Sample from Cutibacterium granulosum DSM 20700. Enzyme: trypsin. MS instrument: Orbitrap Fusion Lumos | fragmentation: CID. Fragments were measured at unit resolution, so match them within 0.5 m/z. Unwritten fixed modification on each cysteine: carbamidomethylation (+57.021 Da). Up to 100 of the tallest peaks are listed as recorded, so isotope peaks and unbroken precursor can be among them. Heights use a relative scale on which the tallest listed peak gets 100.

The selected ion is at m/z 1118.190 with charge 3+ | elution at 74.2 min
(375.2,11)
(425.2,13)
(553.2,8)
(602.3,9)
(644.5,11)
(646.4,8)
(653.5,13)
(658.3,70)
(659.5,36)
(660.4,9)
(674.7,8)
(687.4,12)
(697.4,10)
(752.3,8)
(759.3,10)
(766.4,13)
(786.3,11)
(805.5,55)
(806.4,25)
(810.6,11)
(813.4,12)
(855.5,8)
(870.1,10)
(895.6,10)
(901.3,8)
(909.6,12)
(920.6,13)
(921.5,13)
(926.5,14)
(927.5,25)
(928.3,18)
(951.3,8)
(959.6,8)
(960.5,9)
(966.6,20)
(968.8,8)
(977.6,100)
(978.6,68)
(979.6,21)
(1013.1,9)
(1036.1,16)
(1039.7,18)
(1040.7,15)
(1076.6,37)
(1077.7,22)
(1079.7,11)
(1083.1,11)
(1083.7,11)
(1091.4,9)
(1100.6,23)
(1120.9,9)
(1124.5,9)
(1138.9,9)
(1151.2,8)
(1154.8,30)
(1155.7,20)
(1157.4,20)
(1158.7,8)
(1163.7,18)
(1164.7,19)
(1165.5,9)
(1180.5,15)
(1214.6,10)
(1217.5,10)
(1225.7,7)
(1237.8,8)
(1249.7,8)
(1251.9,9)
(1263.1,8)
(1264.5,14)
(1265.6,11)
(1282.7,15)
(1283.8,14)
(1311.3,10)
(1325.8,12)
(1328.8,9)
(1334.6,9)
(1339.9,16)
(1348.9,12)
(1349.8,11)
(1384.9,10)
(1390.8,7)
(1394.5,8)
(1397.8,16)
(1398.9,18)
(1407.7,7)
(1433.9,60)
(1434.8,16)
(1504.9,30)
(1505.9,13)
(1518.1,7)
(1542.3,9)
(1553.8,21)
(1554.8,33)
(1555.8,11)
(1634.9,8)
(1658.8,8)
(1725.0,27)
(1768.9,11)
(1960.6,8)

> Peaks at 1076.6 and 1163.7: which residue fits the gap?
The peaks are 87.1 apart, matching serine (S) with residue mass 87.0.

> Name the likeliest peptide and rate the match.
- AEAADVANAILDGADGVM[+15.9949]TSAETSVGDFPGETVR | 0.99

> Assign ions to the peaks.
y3 = 375.2, y6 = 658.3, y6+i = 659.5, y13^2 = 697.4, y7 = 805.5, y7+i = 806.4, b9 = 813.4, b19^2 = 901.3, b10-17 = 909.6, y8 = 920.6, b10 = 926.5, y9-18 = 959.6, y9-17 = 960.5, y9 = 977.6, y20^2 or b22-18^2 = 1036.1, b11 = 1039.7, b11+i = 1040.7, y10 = 1076.6, y10+i = 1077.7, b12 = 1154.8, b12+i = 1155.7, y11 = 1163.7, b14 = 1282.7, b14+i = 1283.8, b15 = 1397.8, y28^2 = 1398.9, b17 = 1553.8, y16-18 = 1634.9

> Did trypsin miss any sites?
The peptide contains none.